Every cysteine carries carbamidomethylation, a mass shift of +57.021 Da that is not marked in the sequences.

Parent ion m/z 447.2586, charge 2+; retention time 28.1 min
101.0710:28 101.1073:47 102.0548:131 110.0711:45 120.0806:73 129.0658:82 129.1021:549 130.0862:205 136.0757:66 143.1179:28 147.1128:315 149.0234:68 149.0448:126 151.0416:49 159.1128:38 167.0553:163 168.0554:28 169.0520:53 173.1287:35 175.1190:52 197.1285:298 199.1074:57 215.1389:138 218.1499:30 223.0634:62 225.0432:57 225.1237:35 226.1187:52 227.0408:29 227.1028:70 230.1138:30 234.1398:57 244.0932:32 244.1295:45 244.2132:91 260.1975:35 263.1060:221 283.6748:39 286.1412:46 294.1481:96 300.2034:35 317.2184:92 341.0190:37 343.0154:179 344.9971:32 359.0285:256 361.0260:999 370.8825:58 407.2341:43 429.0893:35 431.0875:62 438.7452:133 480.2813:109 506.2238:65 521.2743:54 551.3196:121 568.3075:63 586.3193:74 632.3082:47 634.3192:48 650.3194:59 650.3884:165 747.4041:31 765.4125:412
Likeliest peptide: KDVAYGIK
Conf.: 99%
Elemental formula: C41H68N10O12
Monoisotopic mass: 892.5018 Da
Error: +0.9 ppm
Cleavages seen: 7 of 7
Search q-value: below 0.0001
Taxon: Entamoeba histolytica
Assignments:
101.1073 a1
129.1021 y1-H2O
130.0862 y1-NH3
136.0757 imm Y
147.1128 y1
199.1074 b4-NH3^2
226.1187 b2-H2O
227.1028 b2-NH3
244.1295 b2
260.1975 y2
286.1412 int DVA
317.2184 y3
438.7452 parent-NH3^2
480.2813 y4
551.3196 y5
634.3192 b6
650.3884 y6
747.4041 b7
765.4125 y7

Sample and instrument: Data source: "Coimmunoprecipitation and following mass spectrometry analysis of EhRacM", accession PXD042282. The sample analysed here came from Entamoeba histolytica HM-1:IMSS. Experimental condition: strain: HM-1:IMSS; material: trophozoites; genotype: empty vector (pEhEx-HA mock); treatment: DSP crosslinking; medium: BIS medium; extract: anti-HA co-immunoprecipitation eluate. Digestion was done with trypsin. Instrument | Orbitrap Fusion Lumos.